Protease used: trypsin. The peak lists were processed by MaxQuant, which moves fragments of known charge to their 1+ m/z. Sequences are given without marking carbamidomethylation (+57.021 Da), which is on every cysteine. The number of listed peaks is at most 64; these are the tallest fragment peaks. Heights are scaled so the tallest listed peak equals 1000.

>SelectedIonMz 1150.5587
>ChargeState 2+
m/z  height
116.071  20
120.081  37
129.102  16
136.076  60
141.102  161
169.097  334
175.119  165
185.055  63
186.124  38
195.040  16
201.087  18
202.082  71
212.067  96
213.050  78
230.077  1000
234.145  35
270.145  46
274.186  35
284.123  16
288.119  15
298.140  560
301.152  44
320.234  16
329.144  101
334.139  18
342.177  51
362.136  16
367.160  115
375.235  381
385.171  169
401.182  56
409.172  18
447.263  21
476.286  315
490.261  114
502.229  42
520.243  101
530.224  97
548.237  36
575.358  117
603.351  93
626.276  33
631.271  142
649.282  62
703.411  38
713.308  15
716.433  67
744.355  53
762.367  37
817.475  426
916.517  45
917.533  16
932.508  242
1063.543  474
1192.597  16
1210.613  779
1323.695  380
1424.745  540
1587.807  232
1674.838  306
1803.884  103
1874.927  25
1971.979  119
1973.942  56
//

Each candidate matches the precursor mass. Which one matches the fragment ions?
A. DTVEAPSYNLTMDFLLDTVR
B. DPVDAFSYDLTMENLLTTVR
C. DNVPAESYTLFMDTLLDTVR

Final answer: C, DNVPAESYTLFMDTLLDTVR. The number of matched b and y ions is 8 for A, 4 for B and 21 for C.

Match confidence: 99%
What each peak is: 175.119 y_1 +R, 274.186 y_2 +V, 375.235 y_3 +T, 490.261 y_4 +D, 603.351 y_5 +L, 716.433 y_6 +L, 817.475 y_7 +T, 932.508 y_8 +D, 1063.543 y_9 +M, 1210.613 y_10 +F, 1323.695 y_11 +L, 1424.745 y_12 +T, 1587.807 y_13 +Y, 1674.838 y_14 +S, 1803.884 y_15 +E, 1874.927 y_16 +A, 1971.979 y_17 +P, 230.077 b_2 +DN, 329.144 b_3 +V, 626.276 b_6 +PAE, 713.308 b_7 +S, 1192.597 y_10-H2O, 212.067 b_2-H2O, 213.050 b_2-NH3, 409.172 b_4-NH3, 202.082 a_2, 301.152 a_3, 141.102 PA-CO internal, 169.097 PA internal, 201.087 AE internal, 288.119 AES internal, 298.140 PAE internal, 385.171 PAES internal, 548.237 PAESY internal, 649.282 PAESYT internal, 120.081 imm. F, 136.076 imm. Y